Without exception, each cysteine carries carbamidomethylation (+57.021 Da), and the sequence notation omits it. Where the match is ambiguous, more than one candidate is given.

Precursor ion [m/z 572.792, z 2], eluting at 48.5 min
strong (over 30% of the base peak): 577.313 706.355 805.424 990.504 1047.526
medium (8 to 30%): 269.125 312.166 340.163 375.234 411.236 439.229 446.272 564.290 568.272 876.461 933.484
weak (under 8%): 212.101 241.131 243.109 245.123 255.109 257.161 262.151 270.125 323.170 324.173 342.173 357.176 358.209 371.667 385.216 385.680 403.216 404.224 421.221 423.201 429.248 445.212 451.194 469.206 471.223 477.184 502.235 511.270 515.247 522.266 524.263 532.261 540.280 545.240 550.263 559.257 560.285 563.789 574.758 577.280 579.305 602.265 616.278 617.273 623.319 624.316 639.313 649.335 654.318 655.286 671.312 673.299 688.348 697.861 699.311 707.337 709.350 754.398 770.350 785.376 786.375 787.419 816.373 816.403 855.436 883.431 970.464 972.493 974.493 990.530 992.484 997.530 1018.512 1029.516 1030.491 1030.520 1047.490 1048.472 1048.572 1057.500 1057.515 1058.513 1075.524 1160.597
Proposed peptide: PGGGAVEMALSR (prob. 0.99)
Modified residues: none
Elemental formula: C47H81N15O16S
Share of listed intensity explained: 86%
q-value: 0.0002
Precursor neutral mass: 1143.569 Da
Annotated peaks:
1047.526  y11
706.355  y6
805.424  y7
577.313  y5
990.504  y10
876.461  y8
340.163  b5
933.484  y9
446.272  y4
439.229  b6
312.166  a5
375.234  y3
411.236  a6
568.272  b7
269.125  b4
564.290  precursor-18(2+) iso1
770.350  b9
699.311  b8
563.789  precursor-18(2+)
688.348  y6-18
212.101  b3
262.151  y2
883.431  b10
787.419  y7-18
1030.520  y11-18 iso1
1029.516  y11-18
540.280  a7
429.248  y4-17
403.216  y7(2+)
524.263  y11(2+)
550.263  b7-18
560.285  y5-17
357.176  int GAVE
358.209  y3-17
1030.491  y11-17
241.131  a4
972.493  y10-18
245.123  y2-17
445.212  int EMAL
421.221  b6-18
970.464  b11
855.436  a10
243.109  int GGGA

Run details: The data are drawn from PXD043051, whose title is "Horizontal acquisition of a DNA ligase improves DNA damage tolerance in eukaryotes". The sample was prepared from Adineta vaga. Conditions of this sample: material: whole animal soluble protein extract. The enzyme used for digestion was trypsin. For these measurements the instrument was timsTOF Pro.